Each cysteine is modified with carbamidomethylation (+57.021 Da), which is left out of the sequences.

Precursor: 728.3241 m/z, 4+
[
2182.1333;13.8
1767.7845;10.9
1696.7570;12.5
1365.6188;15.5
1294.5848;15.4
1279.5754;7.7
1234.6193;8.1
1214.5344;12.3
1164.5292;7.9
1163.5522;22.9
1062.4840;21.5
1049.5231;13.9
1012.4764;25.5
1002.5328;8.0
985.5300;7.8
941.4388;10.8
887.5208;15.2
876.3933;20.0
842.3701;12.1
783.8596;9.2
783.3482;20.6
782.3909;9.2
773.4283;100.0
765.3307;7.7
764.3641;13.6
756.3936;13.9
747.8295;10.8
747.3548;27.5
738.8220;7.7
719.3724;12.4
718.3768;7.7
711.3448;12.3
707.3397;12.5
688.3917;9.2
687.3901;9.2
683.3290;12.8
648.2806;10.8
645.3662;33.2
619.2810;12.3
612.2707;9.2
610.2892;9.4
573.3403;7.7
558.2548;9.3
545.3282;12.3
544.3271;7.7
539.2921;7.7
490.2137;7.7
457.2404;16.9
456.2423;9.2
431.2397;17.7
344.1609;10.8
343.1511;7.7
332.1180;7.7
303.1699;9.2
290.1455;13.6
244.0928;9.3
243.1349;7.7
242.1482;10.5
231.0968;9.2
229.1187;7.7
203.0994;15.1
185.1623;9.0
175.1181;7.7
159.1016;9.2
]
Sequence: TETASHTNVAMAMAEAMTWEKEAEDR
Match probability: 99%
Modifications: none
Monoisotopic mass: 2909.2630 Da
Precursor error: +1.5 ppm
Intensity explained: 35%
Cleavages seen: 17 of 25
Order not shown by the fragments: T1-E2, T3-S5, H6-N8, K21-E24
Explained peaks: 175.1181 (y1+), 203.0994 (a2+), 231.0968 (b2+), 290.1455 (y2+), 490.2137 (b5+), 738.8220 (y12-H2O++), 747.3548 (y6+), 747.8295 (y12++), 783.3482 (y13++), 842.3701 (b8+), 876.3933 (y7+), 941.4388 (b9+), 1012.4764 (b10+), 1062.4840 (y8+), 1163.5522 (y9+), 1214.5344 (b12+), 1294.5848 (y10+), 1365.6188 (y11+), 1696.7570 (y14+), 1767.7845 (y15+)

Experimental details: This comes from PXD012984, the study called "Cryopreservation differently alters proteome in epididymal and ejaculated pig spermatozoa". Sampled organism(s): Sus scrofa domesticus. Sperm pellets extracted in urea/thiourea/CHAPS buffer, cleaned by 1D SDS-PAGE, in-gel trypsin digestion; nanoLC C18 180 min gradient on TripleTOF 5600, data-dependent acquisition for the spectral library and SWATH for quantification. Recorded for this sample: material: spermatozoa. Proteolysis: trypsin. Run on TripleTOF 5600.